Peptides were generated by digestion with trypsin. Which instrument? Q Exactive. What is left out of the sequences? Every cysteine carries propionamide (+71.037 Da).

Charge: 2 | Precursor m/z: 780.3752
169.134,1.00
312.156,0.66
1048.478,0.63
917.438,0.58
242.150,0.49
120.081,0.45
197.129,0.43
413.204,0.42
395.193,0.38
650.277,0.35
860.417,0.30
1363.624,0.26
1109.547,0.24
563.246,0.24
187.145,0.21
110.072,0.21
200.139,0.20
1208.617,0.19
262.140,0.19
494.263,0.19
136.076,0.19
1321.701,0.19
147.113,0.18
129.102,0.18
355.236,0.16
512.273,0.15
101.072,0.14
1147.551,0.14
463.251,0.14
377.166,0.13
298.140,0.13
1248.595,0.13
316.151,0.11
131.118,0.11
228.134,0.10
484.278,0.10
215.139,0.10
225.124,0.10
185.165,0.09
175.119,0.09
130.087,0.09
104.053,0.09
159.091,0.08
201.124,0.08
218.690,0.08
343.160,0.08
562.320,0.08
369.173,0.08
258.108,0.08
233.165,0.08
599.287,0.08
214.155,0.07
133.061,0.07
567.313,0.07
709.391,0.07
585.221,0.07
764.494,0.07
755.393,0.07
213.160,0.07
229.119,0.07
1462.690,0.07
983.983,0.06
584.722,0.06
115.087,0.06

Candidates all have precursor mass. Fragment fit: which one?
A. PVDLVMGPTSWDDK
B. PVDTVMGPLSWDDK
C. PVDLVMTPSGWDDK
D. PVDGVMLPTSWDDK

B; PVDTVMGPLSWDDK.

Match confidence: firm
Explained peaks: Imm-M 104.05; y_1-H2O 129.10; y_1-NH3 130.09; y_1 147.11; Imm-W 159.09; a_2 169.13; b_2 197.13; int TV 201.12; y_2 262.14; int VDT-H2O 298.14; b_3 312.16; int VDT 316.15; y_3 377.17; b_4-H2O 395.19; b_4 413.20; a_5 484.28; b_5-H2O 494.26; b_5 512.27; y_4 563.25; int PLSWD 599.29; y_5 650.28; y_7 860.42; y_8 917.44; y_9 1048.48; y_10 1147.55; y_11 1248.60; y_12 1363.62; y_13 1462.69